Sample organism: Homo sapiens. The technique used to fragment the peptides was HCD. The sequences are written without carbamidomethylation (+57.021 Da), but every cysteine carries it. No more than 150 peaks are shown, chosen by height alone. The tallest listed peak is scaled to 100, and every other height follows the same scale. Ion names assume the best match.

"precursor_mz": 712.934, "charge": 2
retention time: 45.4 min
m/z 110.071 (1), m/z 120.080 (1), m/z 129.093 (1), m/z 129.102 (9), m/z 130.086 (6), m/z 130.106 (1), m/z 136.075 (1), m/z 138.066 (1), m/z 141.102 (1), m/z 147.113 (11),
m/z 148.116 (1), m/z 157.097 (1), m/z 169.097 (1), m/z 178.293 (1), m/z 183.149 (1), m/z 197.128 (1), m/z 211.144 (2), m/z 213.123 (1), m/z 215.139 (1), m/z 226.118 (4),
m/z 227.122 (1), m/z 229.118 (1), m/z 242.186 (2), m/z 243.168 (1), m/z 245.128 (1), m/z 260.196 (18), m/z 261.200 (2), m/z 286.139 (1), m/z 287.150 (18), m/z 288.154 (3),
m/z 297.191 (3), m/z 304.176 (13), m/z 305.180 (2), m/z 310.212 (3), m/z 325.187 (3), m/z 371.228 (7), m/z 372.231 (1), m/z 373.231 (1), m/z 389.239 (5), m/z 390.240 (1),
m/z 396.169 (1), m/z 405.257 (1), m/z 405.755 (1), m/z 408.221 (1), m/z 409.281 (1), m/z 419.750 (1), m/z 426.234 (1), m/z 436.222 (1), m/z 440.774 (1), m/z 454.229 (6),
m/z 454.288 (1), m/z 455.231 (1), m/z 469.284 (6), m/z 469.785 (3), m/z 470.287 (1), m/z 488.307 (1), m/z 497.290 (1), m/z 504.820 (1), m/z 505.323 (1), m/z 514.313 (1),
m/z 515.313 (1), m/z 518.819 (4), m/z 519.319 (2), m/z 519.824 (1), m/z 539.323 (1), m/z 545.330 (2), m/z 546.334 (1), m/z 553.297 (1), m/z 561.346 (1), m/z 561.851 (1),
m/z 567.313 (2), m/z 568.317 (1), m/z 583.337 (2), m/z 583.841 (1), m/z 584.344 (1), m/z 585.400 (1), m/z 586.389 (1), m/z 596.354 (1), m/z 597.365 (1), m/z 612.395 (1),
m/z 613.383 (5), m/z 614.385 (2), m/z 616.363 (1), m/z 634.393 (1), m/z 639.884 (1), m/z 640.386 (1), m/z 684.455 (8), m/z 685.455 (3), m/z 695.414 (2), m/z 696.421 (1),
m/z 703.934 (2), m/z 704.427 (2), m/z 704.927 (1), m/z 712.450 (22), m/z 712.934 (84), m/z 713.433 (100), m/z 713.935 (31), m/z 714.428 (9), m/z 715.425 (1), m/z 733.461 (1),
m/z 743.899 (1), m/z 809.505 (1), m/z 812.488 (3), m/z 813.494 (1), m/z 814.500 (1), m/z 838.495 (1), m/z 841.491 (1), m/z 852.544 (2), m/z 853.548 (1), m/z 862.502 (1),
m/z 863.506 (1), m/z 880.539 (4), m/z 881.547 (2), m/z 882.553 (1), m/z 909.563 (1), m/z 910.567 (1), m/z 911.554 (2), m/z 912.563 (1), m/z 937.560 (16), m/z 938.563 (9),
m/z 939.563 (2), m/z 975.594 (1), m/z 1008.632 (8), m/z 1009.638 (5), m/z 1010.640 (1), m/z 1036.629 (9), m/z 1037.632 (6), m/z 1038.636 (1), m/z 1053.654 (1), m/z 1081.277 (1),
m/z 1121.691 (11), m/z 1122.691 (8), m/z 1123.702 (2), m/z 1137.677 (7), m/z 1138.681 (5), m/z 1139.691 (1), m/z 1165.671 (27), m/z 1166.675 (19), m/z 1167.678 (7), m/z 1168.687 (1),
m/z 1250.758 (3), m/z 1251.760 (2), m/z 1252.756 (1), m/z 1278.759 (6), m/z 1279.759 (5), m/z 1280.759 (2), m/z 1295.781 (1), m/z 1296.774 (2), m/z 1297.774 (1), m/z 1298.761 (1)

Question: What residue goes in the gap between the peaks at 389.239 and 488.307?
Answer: Observed 99.068, residue mass 99.068, matched to valine (V).

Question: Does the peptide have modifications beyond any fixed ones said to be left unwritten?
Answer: Modifications to report: none.

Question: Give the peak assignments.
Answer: 147.11 y(1); 260.20 y(2); 389.24 y(3); 488.31 y(4); 545.33 y(5); 616.36 y(6); 812.49 y(8); 911.55 y(9); 1121.69 y(11); 561.35 y(11)^2; 304.18 b(2); 514.31 b(4); 613.38 b(5); 809.51 b(7); 405.26 b(7)^2; 880.54 b(8); 440.77 b(8)^2; 937.56 b(9); 469.28 b(9)^2; 1036.63 b(10); 518.82 b(10)^2; 1165.67 b(11); 583.34 b(11)^2; 1278.76 b(12); 639.88 b(12)^2; 129.10 y(1)-H2O; 130.09 y(1)-NH3; 242.19 y(2)-H2O; 243.17 y(2)-NH3; 371.23 y(3)-H2O; 287.15 b(2)-NH3; 497.29 b(4)-NH3; 596.35 b(5)-NH3; 852.54 a(8); 909.56 a(9); 1008.63 a(10); 1137.68 a(11); 1250.76 a(12); 703.93 parent-H2O^2; 712.93 parent^2; 141.10 internal PA-CO; 157.10 internal GV; 169.10 internal PA; 183.15 internal PI-CO; 197.13 internal VP; 211.14 internal PI; 226.12 internal PAG; 229.12 internal VE; 286.14 internal GVE; 310.21 internal PIV; 325.19 internal VPAG; 409.28 internal PIVV; 454.23 internal PAGVE; 567.31 internal PAGVEL; 120.08 F immonium; 130.11 y(1)-H2O M+1; 148.12 y(1) M+1; 227.12 internal PAG M+1; 261.20 y(2) M+1; 288.15 b(2)-NH3 M+1; 305.18 b(2) M+1; 372.23 y(3)-H2O M+1; 373.23 y(3)-H2O M+2; 390.24 y(3) M+1; 405.76 b(7)^2 M+1; 455.23 internal PAGVE M+1; 469.79 b(9)^2 M+1; 470.29 b(9)^2 M+2; 515.31 b(4) M+1; 519.32 b(10)^2 M+1; 519.82 b(10)^2 M+2; 546.33 y(5) M+1; 561.85 y(11)^2 M+1; 568.32 internal PAGVEL M+1; 583.84 b(11)^2 M+1; 584.34 b(11)^2 M+2; 614.39 b(5) M+1; 640.39 b(12)^2 M+1; 713.43 parent^2 M+1; 713.94 parent^2 M+2; 813.49 y(8) M+1; 814.50 y(8) M+2; 853.55 a(8) M+1; 881.55 b(8) M+1; 882.55 b(8) M+2; 910.57 a(9) M+1; 912.56 y(9) M+1; 938.56 b(9) M+1; 939.56 b(9) M+2; 1009.64 a(10) M+1; 1010.64 a(10) M+2; 1037.63 b(10) M+1; 1038.64 b(10) M+2; 1122.69 y(11) M+1; 1123.70 y(11) M+2; 1138.68 a(11) M+1; 1139.69 a(11) M+2; 1166.68 b(11) M+1; 1167.68 b(11) M+2; 1168.69 b(11) M+3; 1251.76 a(12) M+1; 1252.76 a(12) M+2; 1279.76 b(12) M+1; 1280.76 b(12) M+2

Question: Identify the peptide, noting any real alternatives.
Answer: FRPIVVPAGVELK
Confidence in the match: very high
Other contenders: none close

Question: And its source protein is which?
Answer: NAD kinase (NADK, O95544), residues 355 to 367.

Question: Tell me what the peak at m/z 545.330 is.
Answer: m/z 545.330 is y(5): the last 5 residues (GVELK), charge 1+.